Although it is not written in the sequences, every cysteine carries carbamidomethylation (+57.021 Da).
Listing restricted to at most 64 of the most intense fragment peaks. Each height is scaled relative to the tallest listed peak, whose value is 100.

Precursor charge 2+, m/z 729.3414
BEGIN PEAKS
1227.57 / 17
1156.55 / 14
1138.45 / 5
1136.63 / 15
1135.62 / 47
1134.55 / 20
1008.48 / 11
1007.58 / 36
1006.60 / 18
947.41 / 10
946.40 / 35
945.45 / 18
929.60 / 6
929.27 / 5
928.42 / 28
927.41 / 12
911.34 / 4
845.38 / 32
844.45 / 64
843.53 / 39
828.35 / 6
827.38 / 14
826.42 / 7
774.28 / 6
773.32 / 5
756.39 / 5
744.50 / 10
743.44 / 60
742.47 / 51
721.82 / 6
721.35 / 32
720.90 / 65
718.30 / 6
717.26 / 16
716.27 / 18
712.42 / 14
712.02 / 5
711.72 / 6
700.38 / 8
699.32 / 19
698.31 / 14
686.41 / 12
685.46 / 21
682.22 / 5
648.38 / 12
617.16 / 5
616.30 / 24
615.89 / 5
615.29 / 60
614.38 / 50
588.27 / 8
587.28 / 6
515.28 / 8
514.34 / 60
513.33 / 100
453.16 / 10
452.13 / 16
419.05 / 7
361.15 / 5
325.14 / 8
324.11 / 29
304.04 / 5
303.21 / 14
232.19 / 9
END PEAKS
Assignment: YCQYTGATPIAGR (prob. 0.99)
Calculated mass: 1456.6769 Da | Error: -5.9 ppm | Cleavages seen: 9 of 12 | Protein's organism: Prymnesium parvum | Observed mass: 1456.668 Da
Ions assigned: 513.33 y5, 844.45 b7, 615.29 b4, 742.47 y8, 614.38 y6, 843.53 y9, 845.38 b7 iso1, 324.11 b2, 928.42 b8-NH3, 685.46 y7, 1134.55 y11, 699.32 b5-NH3, 1006.60 y10, 945.45 b8, 716.27 b5, 452.13 b3, 698.31 b5-H2O, 303.21 y3, 827.38 b7-NH3, 686.41 y7 iso1, 927.41 b8-H2O, 232.19 y2, 700.38 b5-NH3 iso1, 828.35 b7-NH3 iso1, 587.28 a4, 756.39 b6-NH3, 929.27 b8-NH3 iso1, 1138.45 b10-NH3, 773.32 b6

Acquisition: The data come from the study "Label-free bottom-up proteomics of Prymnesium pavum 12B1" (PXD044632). Sample: Prymnesium parvum. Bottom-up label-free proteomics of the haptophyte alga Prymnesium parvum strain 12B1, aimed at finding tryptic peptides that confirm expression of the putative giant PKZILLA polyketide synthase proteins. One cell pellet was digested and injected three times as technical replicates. The sample: strain: 12B1; material: lyophilized cell pellet; extract: tryptic peptides (urea/SDS lysate). Proteolytic enzyme: trypsin. Instrument used: Orbitrap Fusion. Fragmentation used: CID. Fragment m/z values are accurate only to about 0.5.